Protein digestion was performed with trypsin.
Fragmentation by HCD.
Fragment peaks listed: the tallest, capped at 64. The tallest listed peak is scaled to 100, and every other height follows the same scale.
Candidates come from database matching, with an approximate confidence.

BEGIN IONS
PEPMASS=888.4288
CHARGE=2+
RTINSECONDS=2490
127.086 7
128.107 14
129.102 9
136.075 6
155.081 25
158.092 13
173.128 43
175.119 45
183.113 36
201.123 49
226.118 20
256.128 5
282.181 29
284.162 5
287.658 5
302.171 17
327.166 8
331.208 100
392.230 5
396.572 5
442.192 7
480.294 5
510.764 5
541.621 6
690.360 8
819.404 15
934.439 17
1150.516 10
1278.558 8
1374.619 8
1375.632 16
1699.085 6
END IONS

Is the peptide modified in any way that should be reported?
The answer is yes: deamidation on Q11.

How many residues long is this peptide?
Residues: 17.

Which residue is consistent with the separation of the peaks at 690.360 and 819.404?
The distance between the peaks is 129.044, which fits the residue mass of glutamine (Q) with deamidation, 129.043.

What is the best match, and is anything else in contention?
VTVTPGATDDQ[Deamidated]IMDGVR
Assignment confidence: confident, 99%

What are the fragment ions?
int. PG-CO (127.09), int. PG (155.08), y1-NH3 (158.09), a2 (173.13), y1 (175.12), b2-H2O (183.11), b2 (201.12), int. PGA (226.12), int. TPG (256.13), b3-H2O (282.18), int. TVT-H2O (284.16), int. TVT (302.17), int. TPGA (327.17), y3 (331.21), int. PGATD (442.19), y6 (690.36), y7 (819.40), y8 (934.44), y10 (1150.52), y12 (1278.56), y13 (1375.63)

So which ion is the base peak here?
The peak at m/z 331.208 belongs to y3, i.e. the last 3 residues (GVR), charge 1+.